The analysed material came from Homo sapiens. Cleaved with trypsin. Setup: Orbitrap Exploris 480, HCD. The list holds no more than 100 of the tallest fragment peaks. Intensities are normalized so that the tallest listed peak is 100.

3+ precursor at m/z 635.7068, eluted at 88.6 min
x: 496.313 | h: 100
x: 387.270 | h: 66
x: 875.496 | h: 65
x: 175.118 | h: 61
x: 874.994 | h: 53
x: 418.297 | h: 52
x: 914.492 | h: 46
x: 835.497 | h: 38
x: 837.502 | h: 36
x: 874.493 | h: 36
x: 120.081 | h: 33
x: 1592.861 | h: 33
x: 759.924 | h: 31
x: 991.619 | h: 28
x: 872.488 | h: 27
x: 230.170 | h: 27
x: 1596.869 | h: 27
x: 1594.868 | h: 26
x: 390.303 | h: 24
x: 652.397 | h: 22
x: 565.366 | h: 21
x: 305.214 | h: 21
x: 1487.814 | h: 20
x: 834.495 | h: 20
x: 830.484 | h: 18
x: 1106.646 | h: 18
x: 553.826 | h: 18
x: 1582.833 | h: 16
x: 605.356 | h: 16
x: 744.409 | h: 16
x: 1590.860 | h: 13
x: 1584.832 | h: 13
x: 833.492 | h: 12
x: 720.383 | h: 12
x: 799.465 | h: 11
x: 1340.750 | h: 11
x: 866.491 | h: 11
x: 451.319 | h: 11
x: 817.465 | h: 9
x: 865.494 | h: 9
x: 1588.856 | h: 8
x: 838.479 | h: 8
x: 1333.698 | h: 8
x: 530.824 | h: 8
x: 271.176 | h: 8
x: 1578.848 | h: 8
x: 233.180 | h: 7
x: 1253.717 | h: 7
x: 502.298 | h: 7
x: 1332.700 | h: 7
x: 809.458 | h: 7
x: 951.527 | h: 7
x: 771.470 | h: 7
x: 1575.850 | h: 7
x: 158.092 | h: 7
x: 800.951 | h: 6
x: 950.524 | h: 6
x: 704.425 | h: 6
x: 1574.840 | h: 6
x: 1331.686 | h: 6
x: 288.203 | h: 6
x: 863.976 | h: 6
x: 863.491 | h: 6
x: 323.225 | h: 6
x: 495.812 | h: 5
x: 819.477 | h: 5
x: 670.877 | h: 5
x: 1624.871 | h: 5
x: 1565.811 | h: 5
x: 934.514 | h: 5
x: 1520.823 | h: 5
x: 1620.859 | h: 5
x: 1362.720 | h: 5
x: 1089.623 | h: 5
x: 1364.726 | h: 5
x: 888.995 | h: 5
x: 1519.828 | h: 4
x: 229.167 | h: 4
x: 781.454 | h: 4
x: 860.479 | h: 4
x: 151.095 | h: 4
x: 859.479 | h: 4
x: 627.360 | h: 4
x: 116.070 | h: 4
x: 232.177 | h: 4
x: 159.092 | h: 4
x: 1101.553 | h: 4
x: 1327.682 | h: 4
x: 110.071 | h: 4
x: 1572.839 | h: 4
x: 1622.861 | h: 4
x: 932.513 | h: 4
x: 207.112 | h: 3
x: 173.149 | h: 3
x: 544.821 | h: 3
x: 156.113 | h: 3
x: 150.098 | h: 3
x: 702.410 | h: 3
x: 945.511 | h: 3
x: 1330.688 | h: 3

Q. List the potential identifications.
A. [+304.2071]-IFSFDGK[+304.2071]DVLR [99%]

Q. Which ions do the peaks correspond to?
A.
  120.081 F immonium
  158.092 y(1)-NH3
  175.118 y(1)
  271.176 y(2)-NH3
  288.203 y(2)
  305.214 cleaved tag
  387.270 y(3)
  390.303 a(1)
  418.297 b(1)
  496.313 y(6)²⁺
  502.298 y(4)
  544.821 y(7)-H2O²⁺
  553.826 y(7)²⁺
  565.366 b(2)
  605.356 internal-DGK[+304.2071]
  627.360 y(8)²⁺
  652.397 b(3)
  670.877 y(9)²⁺
  702.410 b(7)²⁺
  704.425 internal-GK[+304.2071]DV
  720.383 internal-DGK[+304.2071]D
  744.409 y(10)²⁺
  759.924 b(8)²⁺
  771.470 a(4)
  781.454 b(4)-H2O
  799.465 b(4)
  800.951 b(9)-NH3²⁺
  809.458 b(9)²⁺
  914.492 b(5)
  991.619 y(6)
  1089.623 y(7)-NH3
  1106.646 y(7)
  1253.717 y(8)
  1340.750 y(9)
  1487.814 y(10)